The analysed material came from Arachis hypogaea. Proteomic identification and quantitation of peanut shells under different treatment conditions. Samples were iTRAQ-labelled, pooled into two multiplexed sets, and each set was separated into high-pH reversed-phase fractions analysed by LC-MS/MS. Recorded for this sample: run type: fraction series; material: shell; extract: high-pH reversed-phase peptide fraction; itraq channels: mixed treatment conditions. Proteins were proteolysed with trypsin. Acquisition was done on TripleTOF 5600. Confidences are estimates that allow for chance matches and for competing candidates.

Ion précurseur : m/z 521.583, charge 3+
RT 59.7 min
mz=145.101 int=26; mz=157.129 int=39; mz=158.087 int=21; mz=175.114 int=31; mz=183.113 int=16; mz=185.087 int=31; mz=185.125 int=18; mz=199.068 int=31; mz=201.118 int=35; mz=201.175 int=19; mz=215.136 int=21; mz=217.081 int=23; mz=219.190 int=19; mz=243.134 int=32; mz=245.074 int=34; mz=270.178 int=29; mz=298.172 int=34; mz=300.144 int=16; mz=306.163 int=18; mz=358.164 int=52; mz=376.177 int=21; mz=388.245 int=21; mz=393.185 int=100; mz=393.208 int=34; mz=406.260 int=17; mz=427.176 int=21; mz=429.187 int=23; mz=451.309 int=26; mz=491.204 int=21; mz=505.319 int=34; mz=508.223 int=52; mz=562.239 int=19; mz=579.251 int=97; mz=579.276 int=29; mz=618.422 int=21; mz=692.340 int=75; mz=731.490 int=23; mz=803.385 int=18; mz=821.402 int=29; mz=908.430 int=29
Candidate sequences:
  [+42.0106]-AAIEDLSELADSMR, probability 99%
Monoisotopic mass: 1561.7294 Da
Intensity explained: 42%
Bonds covered: 7 of 13
Measured neutral mass: 1561.727 Da
Order not shown by the fragments: A1-I3, E4-L6, S7-E8, M13-R14
Matched peaks:
393.185	y3
579.251	y5
692.340	y6
508.223	y4
358.164	internal IED
298.172	b3
270.178	a3
908.430	y8
562.239	y5-NH3
306.163	y2
803.385	y7-H2O